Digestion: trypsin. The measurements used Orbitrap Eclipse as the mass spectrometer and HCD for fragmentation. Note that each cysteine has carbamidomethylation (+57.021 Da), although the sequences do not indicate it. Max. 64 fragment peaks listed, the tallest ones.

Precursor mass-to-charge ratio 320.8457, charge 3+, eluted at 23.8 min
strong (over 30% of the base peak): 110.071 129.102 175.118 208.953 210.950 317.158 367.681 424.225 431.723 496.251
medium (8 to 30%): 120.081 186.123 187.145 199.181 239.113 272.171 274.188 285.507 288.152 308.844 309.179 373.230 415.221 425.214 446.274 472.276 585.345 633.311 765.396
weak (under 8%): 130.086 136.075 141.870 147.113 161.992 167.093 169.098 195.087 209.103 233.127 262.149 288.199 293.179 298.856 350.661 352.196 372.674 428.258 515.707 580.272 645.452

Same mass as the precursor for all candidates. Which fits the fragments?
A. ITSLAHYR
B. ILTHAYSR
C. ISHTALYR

Which one? B, ILTHAYSR. Matched ions (b and y): 2 for A, 8 for B and 2 for C.

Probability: 99%
Peaks accounted for:
y1: 175.118
y2: 262.149
y3: 425.214
y4: 496.251
y5: 633.311
y5 2+: 317.158
y6 2+: 367.681
y7 2+: 424.225
y7-H2O 2+: 415.221
a2: 199.181
HA internal: 209.103
TH internal: 239.113
LTH internal: 352.196
immonium H: 110.071
immonium Y: 136.075